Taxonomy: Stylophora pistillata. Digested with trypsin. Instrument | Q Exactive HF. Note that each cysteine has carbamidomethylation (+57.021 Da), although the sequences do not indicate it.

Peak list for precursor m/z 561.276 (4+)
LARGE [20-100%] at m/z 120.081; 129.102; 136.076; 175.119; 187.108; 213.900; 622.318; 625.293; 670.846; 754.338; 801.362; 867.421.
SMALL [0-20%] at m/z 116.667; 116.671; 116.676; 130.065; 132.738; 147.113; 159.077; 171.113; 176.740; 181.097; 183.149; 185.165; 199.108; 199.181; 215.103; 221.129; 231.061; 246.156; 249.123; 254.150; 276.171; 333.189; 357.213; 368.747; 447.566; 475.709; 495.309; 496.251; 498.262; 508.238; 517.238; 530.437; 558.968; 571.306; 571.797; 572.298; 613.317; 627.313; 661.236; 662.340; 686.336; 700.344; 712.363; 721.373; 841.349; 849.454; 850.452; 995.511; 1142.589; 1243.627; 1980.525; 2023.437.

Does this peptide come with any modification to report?
Modified: yes (deamidation on N5).

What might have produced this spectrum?
LKDVN[+0.9840]DDTPTFKLEEYSAR, high

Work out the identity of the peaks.
imm. F at 120.081; imm. Y at 136.076; int. SA at 159.077; int. TP-CO at 171.113; y1+ at 175.119; int. TP-H2O at 181.097; int. DV-CO at 187.108; int. TP at 199.108; int. DV at 215.103; int. TF-CO at 221.129; int. N[+0.9840]D at 231.061; y2+ at 246.156; int. TF at 249.123; int. FK at 276.171; y3+ at 333.189; b3+ at 357.213; y11+++ at 447.566; y4+ at 496.251; y8++ at 498.262; b5+ at 571.306; y9++ at 571.797; y10-H2O++ at 613.317; y10++ at 622.318; y5+ at 625.293; y11-NH3++ at 662.340; y11++ at 670.846; b6+ at 686.336; y12-H2O++ at 712.363; y12++ at 721.373; y6+ at 754.338; b7+ at 801.362; y7+ at 867.421; y8+ at 995.511; y9+ at 1142.589; y10+ at 1243.627

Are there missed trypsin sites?
2, C-terminal to K2 and K12.

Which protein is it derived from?
Protocadherin fat-like protein (M1SUQ8), residues 1088 to 1106 (shared; other genes: 1).

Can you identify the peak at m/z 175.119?
m/z 175.119 is due to y1+, that is, the last residue (R), charge 1+.